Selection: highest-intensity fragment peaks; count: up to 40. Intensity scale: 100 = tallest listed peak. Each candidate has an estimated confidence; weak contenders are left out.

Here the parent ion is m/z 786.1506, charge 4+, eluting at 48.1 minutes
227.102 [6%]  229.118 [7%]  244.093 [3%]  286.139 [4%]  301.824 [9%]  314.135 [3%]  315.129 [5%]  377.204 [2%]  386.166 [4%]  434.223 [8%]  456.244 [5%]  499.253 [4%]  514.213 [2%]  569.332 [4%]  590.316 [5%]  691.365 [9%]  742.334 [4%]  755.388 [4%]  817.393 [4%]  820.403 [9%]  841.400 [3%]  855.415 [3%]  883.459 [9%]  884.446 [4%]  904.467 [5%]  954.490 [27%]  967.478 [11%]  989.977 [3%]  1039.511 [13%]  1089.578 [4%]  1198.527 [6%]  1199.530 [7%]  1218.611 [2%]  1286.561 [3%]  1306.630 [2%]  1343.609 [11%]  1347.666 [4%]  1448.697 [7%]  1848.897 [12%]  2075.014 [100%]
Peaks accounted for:
377.204,y3 +TEK
904.467,y8
1089.578,y10 +GK
1218.611,y11 +E
1347.666,y12 +E
1448.697,y13 +T
1848.897,y17
2075.014,y19 +PE
456.244,b4
569.332,b5 +L
755.388,b7 +GE
883.459,b8 +Q
954.490,b9 +A
227.102,internal-PE
244.093,internal-QD
314.135,internal-PES
315.129,internal-GEQ
386.166,internal-GEQA
514.213,internal-PESEA
Candidate: IVQDLGEQALPESEALTEEGKAAQKETEK, 0.90
Mods: none | Elemental formula: C133H221N35O52 | Precursor mass error: +0.3 ppm | Share of listed intensity explained: 61% | Cleavages seen: 13 of 28 | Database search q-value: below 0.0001 | Order not fixed by the main ion series: I1-D4, G6-E7, P11-E12, S13-L16, G20-K21, A22-E26, T27-K29
Probably co-isolated: DLGSC(cam)AFETGVTEGK [z=2] - b2 229.118, b3 286.139, y4 434.223, y8 820.403, y11 1198.527

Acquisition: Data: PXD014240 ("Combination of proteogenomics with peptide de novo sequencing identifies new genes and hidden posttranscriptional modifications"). The specimen is from Sordaria macrospora. Recorded for this sample: strain: R19027 (wild type); genotype: wild type; genome: PRJNA391581; material: mycelium; time: 7 days; medium: BMM liquid medium; method: trypsin digestion, pH 8. The digesting enzyme was trypsin.